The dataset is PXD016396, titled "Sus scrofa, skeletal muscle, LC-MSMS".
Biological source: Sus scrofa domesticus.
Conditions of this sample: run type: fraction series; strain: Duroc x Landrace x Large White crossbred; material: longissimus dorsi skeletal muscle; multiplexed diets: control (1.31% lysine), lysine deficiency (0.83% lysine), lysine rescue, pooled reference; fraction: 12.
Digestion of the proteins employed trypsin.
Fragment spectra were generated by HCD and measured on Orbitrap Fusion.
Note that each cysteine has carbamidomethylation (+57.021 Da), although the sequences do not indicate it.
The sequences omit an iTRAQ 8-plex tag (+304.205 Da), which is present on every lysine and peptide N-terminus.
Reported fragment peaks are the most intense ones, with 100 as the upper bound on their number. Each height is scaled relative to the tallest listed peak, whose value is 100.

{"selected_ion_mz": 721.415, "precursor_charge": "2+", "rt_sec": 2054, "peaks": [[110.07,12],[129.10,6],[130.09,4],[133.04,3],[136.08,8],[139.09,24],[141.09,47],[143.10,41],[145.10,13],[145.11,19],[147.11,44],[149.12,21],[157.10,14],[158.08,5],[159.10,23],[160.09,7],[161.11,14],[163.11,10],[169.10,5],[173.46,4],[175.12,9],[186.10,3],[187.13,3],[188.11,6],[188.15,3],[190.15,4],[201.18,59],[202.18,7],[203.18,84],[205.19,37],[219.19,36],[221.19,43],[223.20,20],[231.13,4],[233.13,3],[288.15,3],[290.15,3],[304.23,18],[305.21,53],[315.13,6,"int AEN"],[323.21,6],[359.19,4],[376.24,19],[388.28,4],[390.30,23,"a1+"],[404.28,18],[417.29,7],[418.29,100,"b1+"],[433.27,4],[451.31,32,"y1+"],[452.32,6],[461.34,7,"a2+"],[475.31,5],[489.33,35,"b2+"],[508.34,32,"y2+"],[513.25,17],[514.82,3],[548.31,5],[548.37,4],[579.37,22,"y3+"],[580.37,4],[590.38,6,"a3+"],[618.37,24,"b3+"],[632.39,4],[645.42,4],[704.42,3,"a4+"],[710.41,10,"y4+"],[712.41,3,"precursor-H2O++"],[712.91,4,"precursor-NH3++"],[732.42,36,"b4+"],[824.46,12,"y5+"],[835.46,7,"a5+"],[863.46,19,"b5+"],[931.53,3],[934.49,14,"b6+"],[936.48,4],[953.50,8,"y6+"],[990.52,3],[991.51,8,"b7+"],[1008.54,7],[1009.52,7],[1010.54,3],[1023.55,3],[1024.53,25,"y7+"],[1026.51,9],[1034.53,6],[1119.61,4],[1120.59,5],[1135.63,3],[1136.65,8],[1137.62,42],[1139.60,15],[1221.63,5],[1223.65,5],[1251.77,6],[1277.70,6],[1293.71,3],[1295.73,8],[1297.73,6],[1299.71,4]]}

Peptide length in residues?
The peptide is 8 residues long.

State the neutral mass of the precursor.
The value is 1440.815 Da, the product of (m/z − 1.00728) and 2.

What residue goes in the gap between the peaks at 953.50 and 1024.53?
The separation is 71.03, consistent with alanine (A) at residue mass 71.04.

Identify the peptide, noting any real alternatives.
{"IAENMAGK": 0.99}

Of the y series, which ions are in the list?
y1, y2, y3, y4, y5, y6 and y7.

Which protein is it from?
Titin (A0A480SN35), residues 16109 to 16116; the same sequence is also encoded elsewhere (other genes: 19).

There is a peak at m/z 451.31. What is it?
Peak m/z 451.31 -> y1+: the last residue (K), charge 1+.

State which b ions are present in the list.
b1, b2, b3, b4, b5, b6 and b7.